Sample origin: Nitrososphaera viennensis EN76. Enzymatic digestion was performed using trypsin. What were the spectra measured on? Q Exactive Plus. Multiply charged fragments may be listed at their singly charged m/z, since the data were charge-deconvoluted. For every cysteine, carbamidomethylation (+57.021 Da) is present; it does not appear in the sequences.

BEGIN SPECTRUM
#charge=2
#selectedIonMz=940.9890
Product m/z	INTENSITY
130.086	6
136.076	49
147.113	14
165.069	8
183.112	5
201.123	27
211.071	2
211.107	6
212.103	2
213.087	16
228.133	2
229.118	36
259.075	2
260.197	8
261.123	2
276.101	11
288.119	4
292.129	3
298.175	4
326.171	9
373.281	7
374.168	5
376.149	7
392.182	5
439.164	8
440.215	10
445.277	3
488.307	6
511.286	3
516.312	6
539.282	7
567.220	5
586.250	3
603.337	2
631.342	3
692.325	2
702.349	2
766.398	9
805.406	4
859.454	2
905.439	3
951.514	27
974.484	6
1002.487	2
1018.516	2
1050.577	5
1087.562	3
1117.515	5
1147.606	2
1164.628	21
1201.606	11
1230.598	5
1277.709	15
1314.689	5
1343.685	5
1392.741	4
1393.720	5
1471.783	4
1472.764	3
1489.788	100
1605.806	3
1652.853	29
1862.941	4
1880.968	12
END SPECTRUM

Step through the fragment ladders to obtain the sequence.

The uncharged mass of the precursor at m/z 940.9890 (2+) is 1879.963 Da.

y series, read from the C-terminus, starting from water plus a proton (19.018):
y1 147.113: +128.095 = K
y2 260.197: +113.084 = L/I
y3 373.281: +113.084 = L/I
y4 488.307: +115.026 = D
y5 603.337: +115.030 = D
y6 766.398: +163.061 = Y
y8 951.514: +185.116 = a mass that would fit G + K
y9 1050.577: +99.063 = V
y10 1164.628: +114.051 = N
y11 1277.709: +113.081 = L/I
y12 1392.741: +115.032 = D
y13 1489.788: +97.047 = P
y14 1652.853: +163.065 = Y
Whole peptide (MH+) minus the last y ion: 228.12 = a mass that would fit D + L/I, or E + V

We read the b series from the N-terminus, starting from a proton (1.007):
b2 229.118: +228.111 = a mass that would fit D + L/I, or E + V, or M + P
b3 392.182: +163.064 = Y

So far the sequence reads {228.111}YPDLNV{185.116}YDDLLK, with masses in place of the unread parts. Mass does not tell L from I, so L stands for either.

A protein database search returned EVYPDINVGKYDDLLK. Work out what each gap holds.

228.111 Da is EV, whose residues add up to 228.111.
185.116 Da is GK, whose residues add up to 185.116.
The whole peptide comes to 1879.957 Da, against 1879.963 measured.

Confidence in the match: secure
Peak labels: 147.113: y1 +K | 260.197: y2 +L | 373.281: y3 +L | 488.307: y4 +D | 603.337: y5 +D | 766.398: y6 +Y | 951.514: y8 +GK | 1050.577: y9 +V | 1164.628: y10 +N | 1277.709: y11 +I | 1392.741: y12 +D | 1489.788: y13 +P | 1652.853: y14 +Y | 229.118: b2 +EV | 392.182: b3 +Y | 130.086: y1-NH3 | 1147.606: y10-NH3 | 1471.783: y13-H2O | 1472.764: y13-NH3 | 211.107: b2-H2O | 374.168: b3-H2O | 586.250: b5-H2O | 201.123: a2 | 1880.968: prec | 213.087: internal-PD | 228.133: internal-IN | 261.123: internal-YP | 326.171: internal-PDI | 376.149: internal-YPD | 440.215: internal-PDIN | 539.282: internal-PDINV | 136.076: Imm-Y